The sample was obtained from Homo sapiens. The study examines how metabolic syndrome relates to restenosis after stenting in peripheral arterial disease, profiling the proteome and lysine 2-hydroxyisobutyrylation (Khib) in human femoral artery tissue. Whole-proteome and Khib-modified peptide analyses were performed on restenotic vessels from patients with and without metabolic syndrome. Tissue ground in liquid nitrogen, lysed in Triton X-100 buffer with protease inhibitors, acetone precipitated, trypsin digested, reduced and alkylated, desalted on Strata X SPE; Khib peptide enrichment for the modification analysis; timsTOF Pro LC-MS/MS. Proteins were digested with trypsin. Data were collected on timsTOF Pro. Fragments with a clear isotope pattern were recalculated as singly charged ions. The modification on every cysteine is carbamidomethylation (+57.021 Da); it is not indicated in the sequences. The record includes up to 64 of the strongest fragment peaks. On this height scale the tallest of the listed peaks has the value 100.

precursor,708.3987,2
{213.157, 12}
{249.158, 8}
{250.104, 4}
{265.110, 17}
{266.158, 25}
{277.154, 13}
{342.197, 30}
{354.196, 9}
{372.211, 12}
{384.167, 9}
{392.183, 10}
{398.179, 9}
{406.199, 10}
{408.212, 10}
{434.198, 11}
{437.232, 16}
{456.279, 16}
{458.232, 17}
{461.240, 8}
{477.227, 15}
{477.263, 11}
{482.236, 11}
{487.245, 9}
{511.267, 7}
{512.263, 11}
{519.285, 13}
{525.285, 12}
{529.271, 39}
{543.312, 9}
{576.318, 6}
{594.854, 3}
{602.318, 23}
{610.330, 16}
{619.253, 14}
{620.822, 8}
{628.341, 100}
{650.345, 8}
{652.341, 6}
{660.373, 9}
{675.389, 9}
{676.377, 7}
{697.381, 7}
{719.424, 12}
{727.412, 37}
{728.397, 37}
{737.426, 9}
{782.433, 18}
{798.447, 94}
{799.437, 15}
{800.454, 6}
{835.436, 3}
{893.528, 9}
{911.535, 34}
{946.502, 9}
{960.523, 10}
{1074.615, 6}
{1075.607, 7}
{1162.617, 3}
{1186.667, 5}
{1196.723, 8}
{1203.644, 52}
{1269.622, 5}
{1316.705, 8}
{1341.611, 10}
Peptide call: VIQ[Deamidated]YLAVVASSHK
Conf.: confident, 99%
Not ruled out: none
Modifications: deamidation on Q3
Calculated mass: 1414.7820 Da
Bonds covered: 9 of 12
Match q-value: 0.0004
Source protein: Myosin-11 (MYH11, P35749)
Position in protein: 191-203
Protein's organism: Homo sapiens
Precursor neutral mass: 1414.783 Da
Residues whose order the peaks leave open: S10-K13
Annotated peaks: [(628.34, "y6"), (798.45, "y8"), (1203.64, "y11"), (529.27, "y5"), (727.41, "y7"), (911.54, "y9"), (342.20, "b3"), (602.32, "y11++"), (458.23, "y4"), (610.33, "y6-H2O"), (277.15, "int(YL)"), (213.16, "b2"), (406.20, "int(IQ[Deamidated]Y)"), (893.53, "y9-H2O"), (1316.71, "y12"), (249.16, "int(YL-CO)"), (650.35, "y12-NH3++"), (511.27, "y5-H2O"), (1074.62, "y10")]